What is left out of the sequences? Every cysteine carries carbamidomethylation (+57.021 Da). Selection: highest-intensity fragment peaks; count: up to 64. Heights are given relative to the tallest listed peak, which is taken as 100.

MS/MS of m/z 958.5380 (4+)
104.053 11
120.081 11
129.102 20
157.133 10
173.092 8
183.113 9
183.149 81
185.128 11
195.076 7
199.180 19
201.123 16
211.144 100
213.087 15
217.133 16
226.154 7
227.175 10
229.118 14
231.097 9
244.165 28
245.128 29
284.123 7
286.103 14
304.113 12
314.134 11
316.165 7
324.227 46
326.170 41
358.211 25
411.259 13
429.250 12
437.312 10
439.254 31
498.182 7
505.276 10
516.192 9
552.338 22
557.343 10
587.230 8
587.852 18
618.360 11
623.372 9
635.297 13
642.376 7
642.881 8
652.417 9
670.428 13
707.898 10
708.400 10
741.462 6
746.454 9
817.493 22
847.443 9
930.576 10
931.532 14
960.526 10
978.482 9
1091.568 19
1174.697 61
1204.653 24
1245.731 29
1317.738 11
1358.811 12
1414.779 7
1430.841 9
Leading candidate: LDPLIIAFDRPFLMIISDTETAIAPFLAKIFNPK
Chance of being right: 90%
Modifications: none
Elemental formula: C183H288N40O47S
Precursor error: +3.5 ppm
Explained intensity: 51%
Bond coverage: 14 of 33
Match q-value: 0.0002
Protein: Serine protease inhibitor A3N (Serpina3n, P09006)
Residues: 385-418
Organism: Rattus norvegicus
Neutral mass: 3830.123 Da
Residues the ladder does not order: L1-D2, I6-A22, P25-F26, P33-K34
What each peak is:
104.053 11 imm. M
120.081 11 imm. F
129.102 20 y1-H2O
157.133 10 n/a
173.092 8 n/a
183.113 9 n/a
183.149 81 n/a
185.128 11 n/a
195.076 7 n/a
199.180 19 n/a
201.123 16 a2
211.144 100 n/a
213.087 15 n/a
217.133 16 n/a
226.154 7 y2-H2O
227.175 10 n/a
229.118 14 b2
231.097 9 n/a
244.165 28 y2
245.128 29 n/a
284.123 7 n/a
286.103 14 internal SDT-H2O
304.113 12 internal SDT
314.134 11 n/a
316.165 7 internal APF
324.227 46 internal PLI
326.170 41 b3
358.211 25 y3
411.259 13 a4
429.250 12 internal IAPF
437.312 10 internal PLII
439.254 31 b4
498.182 7 n/a
505.276 10 y4
516.192 9 n/a
552.338 22 b5
557.343 10 internal PFLAK
587.230 8 n/a
587.852 18 y10++
618.360 11 y5
623.372 9 y11++
635.297 13 n/a
642.376 7 n/a
642.881 8 n/a
652.417 9 n/a
670.428 13 internal PFLAKI
707.898 10 n/a
708.400 10 n/a
741.462 6 n/a
746.454 9 y6
817.493 22 y7
847.443 9 n/a
930.576 10 y8
931.532 14 n/a
960.526 10 n/a
978.482 9 n/a
1091.568 19 n/a
1174.697 61 y10
1204.653 24 n/a
1245.731 29 y11
1317.738 11 n/a
1358.811 12 y12
1414.779 7 n/a
1430.841 9 n/a

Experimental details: Sample organism: Rattus norvegicus. Conditions of this sample: method: nanoLC-MS/MS, data-dependent acquisition, label-free. The proteins underwent trypsin digestion.